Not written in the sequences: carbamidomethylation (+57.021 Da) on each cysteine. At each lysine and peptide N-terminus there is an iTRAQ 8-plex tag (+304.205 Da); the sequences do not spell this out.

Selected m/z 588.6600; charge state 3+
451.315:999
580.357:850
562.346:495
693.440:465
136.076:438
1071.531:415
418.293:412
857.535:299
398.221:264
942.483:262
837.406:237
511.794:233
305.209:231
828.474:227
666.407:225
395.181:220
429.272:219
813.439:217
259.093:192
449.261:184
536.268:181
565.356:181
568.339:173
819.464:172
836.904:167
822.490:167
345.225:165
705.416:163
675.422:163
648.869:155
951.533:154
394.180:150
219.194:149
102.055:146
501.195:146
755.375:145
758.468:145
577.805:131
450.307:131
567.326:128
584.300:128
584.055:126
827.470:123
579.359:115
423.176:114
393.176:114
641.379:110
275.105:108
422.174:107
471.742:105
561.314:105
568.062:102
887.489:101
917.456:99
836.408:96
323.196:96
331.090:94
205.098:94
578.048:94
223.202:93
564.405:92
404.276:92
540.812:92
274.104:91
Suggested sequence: IFTM[Oxidation]EEIEK
Conf.: confident
Mods: oxidation on M4; Precursor mass error: -3.1 ppm; Bond coverage: 8 of 8
Interpreted peaks:
451.315:999 [y1]
580.357:850 [y2]
562.346:495 [y2-H2O]
693.440:465 [y3]
136.076:438 [none]
1071.531:415 [b6]
418.293:412 [b1]
857.535:299 [none]
398.221:264 [none]
942.483:262 [b5]
837.406:237 [none]
511.794:233 [none]
305.209:231 [cleaved tag]
828.474:227 [none]
666.407:225 [b3]
395.181:220 [none]
429.272:219 [none]
813.439:217 [b4]
259.093:192 [none]
449.261:184 [none]
536.268:181 [none]
565.356:181 [b2]
568.339:173 [none]
819.464:172 [none]
836.904:167 [none]
822.490:167 [y4]
345.225:165 [none]
705.416:163 [none]
675.422:163 [y3-H2O]
648.869:155 [none]
951.533:154 [y5]
394.180:150 [none]
219.194:149 [none]
102.055:146 [imm E]
501.195:146 [none]
755.375:145 [none]
758.468:145 [none]
577.805:131 [none]
450.307:131 [none]
567.326:128 [precursor-CH4SO+++]
584.300:128 [none]
584.055:126 [none]
827.470:123 [none]
579.359:115 [none]
423.176:114 [none]
393.176:114 [none]
641.379:110 [none]
275.105:108 [none]
422.174:107 [none]
471.742:105 [none]
561.314:105 [none]
568.062:102 [none]
887.489:101 [none]
917.456:99 [none]
836.408:96 [none]
323.196:96 [none]
331.090:94 [none]
205.098:94 [none]
578.048:94 [none]
223.202:93 [none]
564.405:92 [none]
404.276:92 [none]
540.812:92 [none]
274.104:91 [none]

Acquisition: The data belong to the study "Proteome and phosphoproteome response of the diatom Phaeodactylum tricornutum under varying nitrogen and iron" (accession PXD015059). Sampled organism(s): Phaeodactylum tricornutum. The digest was prepared with trypsin. The spectra were recorded on LTQ Orbitrap Velos.